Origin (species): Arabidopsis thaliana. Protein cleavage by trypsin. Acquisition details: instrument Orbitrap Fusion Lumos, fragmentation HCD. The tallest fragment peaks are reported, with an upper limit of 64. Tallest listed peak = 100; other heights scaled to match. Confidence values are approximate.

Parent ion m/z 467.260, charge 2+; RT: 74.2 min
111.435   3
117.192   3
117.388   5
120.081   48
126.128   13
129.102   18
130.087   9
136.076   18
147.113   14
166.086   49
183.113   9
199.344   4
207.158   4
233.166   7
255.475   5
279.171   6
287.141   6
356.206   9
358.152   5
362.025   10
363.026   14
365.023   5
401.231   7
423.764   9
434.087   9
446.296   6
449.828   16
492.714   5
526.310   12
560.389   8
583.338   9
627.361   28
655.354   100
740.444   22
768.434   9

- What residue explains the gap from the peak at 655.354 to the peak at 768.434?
  Gap of 113.080 observed, consistent with residue mass 113.084 for leucine or isoleucine (L/I).

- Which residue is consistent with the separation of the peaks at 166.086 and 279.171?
  gap=113.085; residue=leucine or isoleucine (L/I); residue mass=113.084

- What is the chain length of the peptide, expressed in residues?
  8 residues long.

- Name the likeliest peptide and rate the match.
  RAQLGEIF, 0.95

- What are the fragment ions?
  - 655.354: b6
- 166.086: y1
- 120.081: immonium F
- 627.361: a6
- 740.444: a7
- 526.310: b5
- 768.434: b7
- 356.206: b3
- 279.171: y2

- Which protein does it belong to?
  Photosystem II CP47 reaction center protein (psbB, P56777), residues 423 to 430.

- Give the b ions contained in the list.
  b3, b5, b6 and b7.

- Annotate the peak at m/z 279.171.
  The ion y2 accounts for m/z 279.171: the last 2 residues (IF), charge 1+.

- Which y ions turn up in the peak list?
  y1 and y2.